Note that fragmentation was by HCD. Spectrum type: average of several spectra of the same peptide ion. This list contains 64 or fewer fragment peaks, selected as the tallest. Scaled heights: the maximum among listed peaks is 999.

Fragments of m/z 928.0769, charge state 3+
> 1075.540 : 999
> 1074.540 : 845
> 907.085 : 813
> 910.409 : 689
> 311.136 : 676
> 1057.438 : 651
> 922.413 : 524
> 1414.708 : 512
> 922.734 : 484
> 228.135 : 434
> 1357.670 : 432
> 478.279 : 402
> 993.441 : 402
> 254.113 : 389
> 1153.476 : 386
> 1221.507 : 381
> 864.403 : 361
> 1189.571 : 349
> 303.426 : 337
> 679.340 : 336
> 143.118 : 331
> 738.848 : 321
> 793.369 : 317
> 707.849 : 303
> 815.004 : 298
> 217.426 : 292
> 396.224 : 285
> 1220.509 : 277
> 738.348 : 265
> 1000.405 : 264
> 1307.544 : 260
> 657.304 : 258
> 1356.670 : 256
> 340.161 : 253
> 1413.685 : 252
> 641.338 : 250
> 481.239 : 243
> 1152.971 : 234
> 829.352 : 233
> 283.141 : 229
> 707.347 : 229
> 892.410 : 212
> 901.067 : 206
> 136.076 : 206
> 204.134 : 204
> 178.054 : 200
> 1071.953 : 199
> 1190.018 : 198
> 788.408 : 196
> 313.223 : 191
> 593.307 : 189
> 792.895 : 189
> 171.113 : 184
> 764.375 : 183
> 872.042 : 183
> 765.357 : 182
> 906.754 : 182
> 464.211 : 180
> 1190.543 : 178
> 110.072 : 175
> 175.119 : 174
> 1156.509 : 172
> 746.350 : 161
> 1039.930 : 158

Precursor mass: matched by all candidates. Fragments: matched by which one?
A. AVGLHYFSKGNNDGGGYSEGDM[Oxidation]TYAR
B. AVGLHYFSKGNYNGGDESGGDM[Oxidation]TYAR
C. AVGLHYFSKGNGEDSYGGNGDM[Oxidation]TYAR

Best fit: C
b and y ions matched to peaks: 10 for A, 10 for B and 15 for C.

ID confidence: 0.99
Peaks accounted for: imm. H (110.072), imm. Y (136.076), a2 (143.118), b2 (171.113), y1 (175.119), b3 (228.135), b5 (478.279), y5-CH4SO (593.307), b6 (641.338), y5 (657.304), b14++ (738.348), b14++ 13C (738.848), y7-CH4SO (765.357), b7 (788.408), y7 (829.352), prec-CH4SO+++ (906.754), prec-NH3+++ (922.413), prec-NH3+++ 13C (922.734), y10-CH4SO (993.441), y9 (1000.405), y10 (1057.438), y21++ (1152.971), y21++ 13C (1153.476), y11-CH4SO (1156.509), y11 (1220.509), y22++ (1221.507), y12 (1307.544)